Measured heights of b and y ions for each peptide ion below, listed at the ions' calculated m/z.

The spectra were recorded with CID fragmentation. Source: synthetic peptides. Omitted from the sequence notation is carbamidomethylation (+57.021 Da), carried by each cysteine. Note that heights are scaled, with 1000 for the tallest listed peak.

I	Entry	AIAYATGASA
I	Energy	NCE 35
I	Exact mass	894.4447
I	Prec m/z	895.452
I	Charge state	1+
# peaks
	406.193 80 [y5]
	419.229 20 [b4]
	477.230 80 [y6]
	490.266 90 [b5]
	591.314 140 [b6]
	640.294 160 [y7]
	648.335 160 [b7]
	711.331 100 [y8]
	719.372 1000 [b8]
	806.404 870 [b9]

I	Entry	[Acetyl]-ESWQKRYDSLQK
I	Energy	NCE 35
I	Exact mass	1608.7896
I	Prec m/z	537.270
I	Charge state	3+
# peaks
	275.171 32 [y2]
	388.255 32 [y3]
	429.217 48 [b6++]
	445.172 32 [b3]
	455.243 113 [y7++]
	475.287 210 [y4]
	510.749 32 [b7++]
	519.291 113 [y8++]
	568.262 177 [b8++]
	573.230 32 [b4]
	583.320 161 [y9++]
	590.314 32 [y5]
	611.778 16 [b9++]
	668.320 81 [b10++]
	676.359 226 [y10++]
	719.875 1000 [y11++]
	732.349 177 [b11++]
	753.378 32 [y6]

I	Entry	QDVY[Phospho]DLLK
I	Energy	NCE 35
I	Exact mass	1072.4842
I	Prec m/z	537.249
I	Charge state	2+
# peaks
	244.093 120 [b2]
	244.658 20 [y4++]
	260.197 240 [y2]
	343.161 70 [b3]
	366.172 30 [y5++]
	373.281 310 [y3]
	415.707 1000 [y6++]
	473.220 340 [y7++]
	488.308 580 [y4]
	586.191 40 [b4]
	701.218 80 [b5]
	731.338 650 [y5]
	814.302 150 [b6]
	830.406 200 [y6]
	927.386 200 [b7]
	945.433 130 [y7]

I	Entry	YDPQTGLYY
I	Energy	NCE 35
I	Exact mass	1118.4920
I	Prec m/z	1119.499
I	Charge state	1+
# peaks
	504.209 10 [b4]
	605.257 40 [b5]
	616.298 50 [y5]
	662.278 40 [b6]
	775.362 620 [b7]
	841.409 670 [y7]
	938.425 1000 [b8]

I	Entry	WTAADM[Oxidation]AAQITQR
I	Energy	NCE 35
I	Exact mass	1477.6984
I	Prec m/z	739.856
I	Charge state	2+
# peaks
	288.134 111 [b2]
	303.178 148 [y2]
	359.171 111 [b3]
	404.225 1000 [y3]
	430.208 74 [b4]
	467.742 93 [y8++]
	517.309 796 [y4]
	525.256 74 [y9++]
	545.235 185 [b5]
	560.774 204 [y10++]
	596.293 407 [y11++]
	645.368 796 [y5]
	646.817 407 [y12++]
	692.271 222 [b6]
	716.405 796 [y6]
	763.308 148 [b7]
	787.442 463 [y7]
	834.345 204 [b8]
	934.477 444 [y8]
	962.404 315 [b9]
	1049.504 593 [y9]
	1075.488 648 [b10]
	1120.542 389 [y10]
	1176.535 130 [b11]
	1191.579 611 [y11]
	1292.626 37 [y12]
	1304.594 222 [b12]

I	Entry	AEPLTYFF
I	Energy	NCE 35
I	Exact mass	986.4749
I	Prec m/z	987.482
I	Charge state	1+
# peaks
	313.155 10 [y2]
	476.218 10 [y3]
	512.271 60 [b5]
	577.266 50 [y4]
	675.335 550 [b6]
	787.403 1000 [y6]
	822.403 820 [b7]

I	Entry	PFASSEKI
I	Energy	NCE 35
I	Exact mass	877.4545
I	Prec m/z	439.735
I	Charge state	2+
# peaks
	132.102 30 [y1]
	245.128 380 [b2]
	260.197 70 [y2]
	316.166 170 [b3]
	374.187 40 [b7++]
	389.239 20 [y3]
	391.208 20 [y7++]
	403.198 60 [b4]
	476.271 70 [y4]
	490.230 20 [b5]
	563.304 230 [y5]
	619.272 170 [b6]
	634.341 1000 [y6]
	747.367 200 [b7]
	781.409 230 [y7]

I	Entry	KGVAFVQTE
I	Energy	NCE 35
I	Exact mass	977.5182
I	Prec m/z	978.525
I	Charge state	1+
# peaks
	285.192 20 [b3]
	356.229 70 [b4]
	377.167 50 [y3]
	476.235 50 [y4]
	503.298 400 [b5]
	602.366 1000 [b6]
	623.304 40 [y5]
	694.341 60 [y6]
	730.425 630 [b7]
	793.409 20 [y7]
	831.472 850 [b8]
	850.430 200 [y8]

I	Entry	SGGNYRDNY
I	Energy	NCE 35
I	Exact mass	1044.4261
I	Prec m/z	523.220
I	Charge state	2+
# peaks
	182.081 604 [y1]
	202.082 146 [b3]
	296.124 229 [y2]
	316.125 354 [b4]
	375.662 62 [b7++]
	411.151 188 [y3]
	422.683 83 [y6++]
	432.683 1000 [b8++]
	451.194 854 [y7++]
	479.188 646 [b5]
	567.252 958 [y4]
	635.290 562 [b6]
	730.315 917 [y5]
	750.317 479 [b7]
	844.358 312 [y6]
	864.359 958 [b8]
	901.380 396 [y7]
	958.401 42 [y8]

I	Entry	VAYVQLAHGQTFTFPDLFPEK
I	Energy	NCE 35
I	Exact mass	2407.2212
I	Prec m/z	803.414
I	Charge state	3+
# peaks
	334.176 20 [b3]
	373.208 180 [y3]
	374.697 30 [y6++]
	423.224 130 [y7++]
	433.245 20 [b4]
	496.758 110 [y8++]
	520.277 140 [y4]
	534.285 30 [b10++]
	547.282 30 [y9++]
	561.303 10 [b5]
	584.809 130 [b11++]
	620.816 70 [y10++]
	633.361 40 [y5]
	658.343 80 [b12++]
	671.340 30 [y11++]
	674.387 40 [b6]
	708.867 300 [b13++]
	735.369 20 [y12++]
	745.424 30 [b7]
	748.388 40 [y6]
	782.401 180 [b14++]
	830.928 10 [b15++]
	832.409 70 [y14++]
	845.440 1000 [y7]
	867.928 80 [y15++]
	882.483 20 [b8]
	888.441 20 [b16++]
	924.470 50 [y16++]
	944.983 180 [b17++]
	988.499 130 [y17++]
	992.509 280 [y8]
	1018.517 370 [b18++]
	1038.033 50 [y18++]
	1067.563 70 [b10]
	1093.556 280 [y9]
	1119.565 180 [y19++]
	1155.084 30 [y20++]
	1168.611 80 [b11]
	1240.625 70 [y10]
	1315.679 50 [b12]
	1341.672 20 [y11]
	1416.727 30 [b13]
	1563.795 40 [b14]

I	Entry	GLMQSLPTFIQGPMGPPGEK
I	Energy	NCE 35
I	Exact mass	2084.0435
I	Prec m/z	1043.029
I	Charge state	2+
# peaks
	430.230 20 [y4]
	517.244 10 [b5]
	527.282 70 [y5]
	555.784 10 [y11++]
	584.304 70 [y6]
	630.328 120 [b6]
	715.344 20 [y7]
	728.369 30 [y14++]
	784.911 40 [y15++]
	812.397 90 [y8]
	828.428 30 [b8]
	869.419 300 [y9]
	892.456 60 [y17++]
	957.976 80 [y18++]
	975.497 80 [b9]
	997.477 170 [y10]
	1088.581 40 [b10]
	1110.561 130 [y11]
	1216.639 80 [b11]
	1257.630 60 [y12]
	1273.661 40 [b12]
	1358.677 20 [y13]
	1455.730 1000 [y14]
	1501.754 60 [b14]
	1558.776 50 [b15]
	1568.814 50 [y15]
	1655.846 40 [y16]

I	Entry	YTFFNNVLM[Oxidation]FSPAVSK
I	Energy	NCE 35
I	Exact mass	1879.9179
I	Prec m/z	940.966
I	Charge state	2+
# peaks
	333.213 50 [y3]
	404.250 20 [y4]
	412.187 20 [b3]
	498.265 20 [y9++]
	501.303 620 [y5]
	559.255 30 [b4]
	588.335 450 [y6]
	661.842 20 [y12++]
	673.298 80 [b5]
	735.404 470 [y7]
	787.341 50 [b6]
	808.911 330 [y14++]
	859.435 30 [y15++]
	882.439 510 [y8]
	886.409 200 [b7]
	995.523 1000 [y9]
	999.493 90 [b8]
	1094.591 230 [y10]
	1146.529 90 [b9]
	1208.634 260 [y11]
	1293.597 230 [b10]
	1322.677 350 [y12]
	1380.629 410 [b11]
	1469.746 140 [y13]
	1477.682 10 [b12]
	1548.719 70 [b13]
	1616.814 30 [y14]
	1647.788 390 [b14]
	1734.820 70 [b15]

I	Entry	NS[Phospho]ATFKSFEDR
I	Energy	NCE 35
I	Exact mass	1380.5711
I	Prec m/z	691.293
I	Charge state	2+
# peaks
	282.049 20 [b2]
	290.146 630 [y2]
	353.086 60 [b3]
	365.152 30 [b6++]
	391.196 30 [y6++]
	408.668 30 [b7++]
	419.188 120 [y3]
	454.133 10 [b4]
	464.730 20 [y7++]
	482.202 50 [b8++]
	515.254 120 [y8++]
	550.772 990 [y9++]
	566.257 260 [y4]
	601.202 70 [b5]
	604.237 110 [b10++]
	634.271 1000 [y10++]
	653.289 550 [y5]
	729.297 40 [b6]
	781.384 210 [y6]
	816.329 30 [b7]
	928.452 160 [y7]
	963.397 20 [b8]
	1029.500 210 [y8]
	1092.440 180 [b9]
	1100.537 10 [y9]
	1207.467 80 [b10]

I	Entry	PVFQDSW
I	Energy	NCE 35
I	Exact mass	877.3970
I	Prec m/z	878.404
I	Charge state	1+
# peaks
	292.129 30 [y2]
	344.197 90 [b3]
	407.156 50 [y3]
	472.255 360 [b4]
	535.215 160 [y4]
	587.282 1000 [b5]
	674.314 800 [b6]
	682.283 510 [y5]